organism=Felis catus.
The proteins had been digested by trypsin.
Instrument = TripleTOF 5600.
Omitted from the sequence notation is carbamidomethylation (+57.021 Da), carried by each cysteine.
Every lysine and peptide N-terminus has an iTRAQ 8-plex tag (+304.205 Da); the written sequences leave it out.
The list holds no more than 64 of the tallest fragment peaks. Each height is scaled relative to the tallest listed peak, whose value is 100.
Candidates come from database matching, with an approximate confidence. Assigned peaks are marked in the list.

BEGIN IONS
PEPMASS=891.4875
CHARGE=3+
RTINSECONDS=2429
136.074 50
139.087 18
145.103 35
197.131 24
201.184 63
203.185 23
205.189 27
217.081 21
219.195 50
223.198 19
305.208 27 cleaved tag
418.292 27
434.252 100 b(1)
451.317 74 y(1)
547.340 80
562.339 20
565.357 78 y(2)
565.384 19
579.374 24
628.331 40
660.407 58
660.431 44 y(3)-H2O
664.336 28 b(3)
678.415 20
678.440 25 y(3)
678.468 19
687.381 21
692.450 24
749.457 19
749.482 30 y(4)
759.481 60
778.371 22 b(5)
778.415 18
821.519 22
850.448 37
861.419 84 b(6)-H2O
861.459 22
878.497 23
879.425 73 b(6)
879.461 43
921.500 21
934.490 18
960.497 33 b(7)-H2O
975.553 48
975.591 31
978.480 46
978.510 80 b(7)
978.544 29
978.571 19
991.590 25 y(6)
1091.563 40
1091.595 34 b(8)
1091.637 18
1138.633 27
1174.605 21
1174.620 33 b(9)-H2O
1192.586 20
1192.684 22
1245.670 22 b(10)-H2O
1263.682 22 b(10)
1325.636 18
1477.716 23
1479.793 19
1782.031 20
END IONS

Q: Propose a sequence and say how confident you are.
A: ETEGGTVLTATTSELEAINK
Confidence: very strong

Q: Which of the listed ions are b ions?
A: b1, b3, b5, b6, b7, b8 and b10.

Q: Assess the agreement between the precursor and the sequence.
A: Using the theoretical m/z of 891.4865, one obtains an error of +1.1 ppm.